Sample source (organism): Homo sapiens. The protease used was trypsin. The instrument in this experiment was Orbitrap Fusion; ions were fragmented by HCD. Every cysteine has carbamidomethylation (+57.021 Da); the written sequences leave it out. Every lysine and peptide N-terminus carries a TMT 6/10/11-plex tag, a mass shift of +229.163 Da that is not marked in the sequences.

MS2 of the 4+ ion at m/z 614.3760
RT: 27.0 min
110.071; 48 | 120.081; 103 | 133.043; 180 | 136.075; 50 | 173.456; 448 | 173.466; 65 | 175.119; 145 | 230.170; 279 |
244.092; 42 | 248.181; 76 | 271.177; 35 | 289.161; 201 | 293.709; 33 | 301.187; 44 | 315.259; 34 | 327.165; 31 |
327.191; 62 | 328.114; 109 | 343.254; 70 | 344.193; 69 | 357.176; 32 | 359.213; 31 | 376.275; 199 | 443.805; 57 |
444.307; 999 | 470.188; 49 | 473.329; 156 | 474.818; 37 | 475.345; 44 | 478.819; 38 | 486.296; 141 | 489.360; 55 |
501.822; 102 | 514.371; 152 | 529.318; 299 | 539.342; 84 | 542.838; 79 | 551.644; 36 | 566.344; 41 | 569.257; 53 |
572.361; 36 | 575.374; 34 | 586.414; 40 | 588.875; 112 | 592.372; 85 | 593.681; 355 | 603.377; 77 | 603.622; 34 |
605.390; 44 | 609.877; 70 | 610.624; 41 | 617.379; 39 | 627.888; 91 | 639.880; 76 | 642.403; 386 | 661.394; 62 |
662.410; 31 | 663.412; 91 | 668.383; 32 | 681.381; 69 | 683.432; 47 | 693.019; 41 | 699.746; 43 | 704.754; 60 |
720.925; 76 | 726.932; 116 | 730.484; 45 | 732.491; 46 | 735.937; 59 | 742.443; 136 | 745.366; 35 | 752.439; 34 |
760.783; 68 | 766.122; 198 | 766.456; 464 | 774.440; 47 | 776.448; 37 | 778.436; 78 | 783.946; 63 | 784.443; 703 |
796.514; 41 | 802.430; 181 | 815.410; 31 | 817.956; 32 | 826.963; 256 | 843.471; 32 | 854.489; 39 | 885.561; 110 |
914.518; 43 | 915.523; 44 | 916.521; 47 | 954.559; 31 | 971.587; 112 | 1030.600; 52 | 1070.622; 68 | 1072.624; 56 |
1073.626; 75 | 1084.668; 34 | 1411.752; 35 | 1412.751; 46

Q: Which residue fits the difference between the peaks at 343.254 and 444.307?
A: The interval measures 101.053 and matches threonine (T), residue mass 101.048.

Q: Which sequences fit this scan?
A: LTFKEVFEN[Deamidated]GKPK
P(correct): 95%

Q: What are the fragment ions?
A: 120.081 immonium F | 230.170 whole tag | 315.259 a1 | 343.254 b1 | 376.275 y1 | 444.307 b2 | 473.329 y2 | 474.818 b4(2+) | 501.822 y5(2+) | 539.342 b5(2+) | 566.344 y6(2+) | 588.875 b6(2+) | 609.877 p-H2O(4+) | 639.880 y7(2+) | 661.394 b11(3+) | 662.410 b7(2+) | 704.754 y12(3+) | 726.932 b8(2+) | 784.443 b9(2+)

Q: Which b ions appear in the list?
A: b1, b2, b4, b5, b6, b7, b8, b9 and b11.

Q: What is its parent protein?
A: Serine/threonine-protein phosphatase 2B catalytic subunit gamma isoform (PPP3CC, P48454), residues 26 to 38.

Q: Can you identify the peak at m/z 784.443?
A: You are looking at b9(2+) at m/z 784.443, which corresponds to the first 9 residues (LTFKEVFEN), charge 2+.